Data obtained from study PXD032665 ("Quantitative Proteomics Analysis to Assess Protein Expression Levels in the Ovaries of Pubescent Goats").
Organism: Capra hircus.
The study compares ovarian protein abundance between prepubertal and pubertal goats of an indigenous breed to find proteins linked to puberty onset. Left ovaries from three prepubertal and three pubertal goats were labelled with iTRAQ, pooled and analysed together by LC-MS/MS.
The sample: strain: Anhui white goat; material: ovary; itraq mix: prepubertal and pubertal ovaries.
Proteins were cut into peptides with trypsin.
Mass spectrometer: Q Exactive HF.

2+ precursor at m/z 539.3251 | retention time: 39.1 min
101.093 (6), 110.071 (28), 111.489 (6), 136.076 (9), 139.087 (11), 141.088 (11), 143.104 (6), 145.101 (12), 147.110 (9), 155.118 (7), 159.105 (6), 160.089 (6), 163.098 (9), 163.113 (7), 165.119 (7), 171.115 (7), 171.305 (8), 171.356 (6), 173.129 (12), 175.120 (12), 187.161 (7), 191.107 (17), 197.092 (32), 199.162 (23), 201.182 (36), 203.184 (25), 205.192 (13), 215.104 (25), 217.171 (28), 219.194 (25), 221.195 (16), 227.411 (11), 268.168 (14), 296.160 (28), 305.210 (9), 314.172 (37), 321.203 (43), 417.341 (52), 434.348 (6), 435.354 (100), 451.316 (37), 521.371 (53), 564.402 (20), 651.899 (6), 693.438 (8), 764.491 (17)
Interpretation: (ac)-ATVAEIK(itraq8)
Probability: 95%
Next best: none
PTMs: acetylation on the N-terminus and an iTRAQ 8-plex tag on K7 | Calculated mass: 1076.6384 Da | Error: -2.6 ppm | Residues the ladder does not order: A1-T2
Fragment matches:
y1 +K(itraq8)	451.316
y2 +I	564.402
y3 +E	693.438
y4 +A	764.491
b2 +(ac)-AT	215.104
b3 +V	314.172
b2-18	197.092
b3-18	296.160